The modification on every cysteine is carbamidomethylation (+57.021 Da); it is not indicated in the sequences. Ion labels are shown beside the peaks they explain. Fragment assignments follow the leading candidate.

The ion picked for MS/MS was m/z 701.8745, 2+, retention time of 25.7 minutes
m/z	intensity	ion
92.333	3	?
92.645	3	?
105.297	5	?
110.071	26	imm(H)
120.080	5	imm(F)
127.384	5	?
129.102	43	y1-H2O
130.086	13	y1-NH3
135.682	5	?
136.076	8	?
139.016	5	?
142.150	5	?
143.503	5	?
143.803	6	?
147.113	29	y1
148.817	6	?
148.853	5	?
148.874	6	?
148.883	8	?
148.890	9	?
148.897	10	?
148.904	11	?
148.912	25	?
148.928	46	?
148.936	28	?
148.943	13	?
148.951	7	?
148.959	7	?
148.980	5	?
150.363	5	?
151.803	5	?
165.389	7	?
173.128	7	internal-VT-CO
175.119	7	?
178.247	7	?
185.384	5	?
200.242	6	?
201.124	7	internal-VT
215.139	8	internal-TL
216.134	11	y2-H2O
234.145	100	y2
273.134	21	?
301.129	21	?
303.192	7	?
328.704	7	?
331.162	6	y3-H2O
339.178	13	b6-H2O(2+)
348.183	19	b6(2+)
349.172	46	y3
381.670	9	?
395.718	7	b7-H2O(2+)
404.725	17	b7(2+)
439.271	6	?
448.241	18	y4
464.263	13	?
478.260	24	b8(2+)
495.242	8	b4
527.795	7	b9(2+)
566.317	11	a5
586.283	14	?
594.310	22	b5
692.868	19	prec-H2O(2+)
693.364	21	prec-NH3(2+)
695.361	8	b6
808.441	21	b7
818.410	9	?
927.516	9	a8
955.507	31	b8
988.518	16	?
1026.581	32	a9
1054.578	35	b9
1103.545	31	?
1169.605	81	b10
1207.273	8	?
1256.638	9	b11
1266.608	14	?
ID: RSNHVTLFVDSK
Confidence: 99%
Modifications: none | Formula: C61H99N19O19 | Explained intensity: 61% | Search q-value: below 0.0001 | Source protein: Large ribosomal subunit protein uL22 (rplV, A0A0H5B632)

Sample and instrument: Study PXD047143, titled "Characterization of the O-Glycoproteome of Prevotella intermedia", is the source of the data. The sample material stems from Prevotella intermedia ATCC 25611 = DSM 20706. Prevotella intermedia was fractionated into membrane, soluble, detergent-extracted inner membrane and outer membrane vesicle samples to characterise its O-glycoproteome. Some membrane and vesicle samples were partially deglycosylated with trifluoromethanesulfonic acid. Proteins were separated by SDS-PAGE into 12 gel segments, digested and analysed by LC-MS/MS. Experimental condition: strain: ATCC 25611. The digest was prepared with trypsin. Acquired on Orbitrap Fusion Lumos.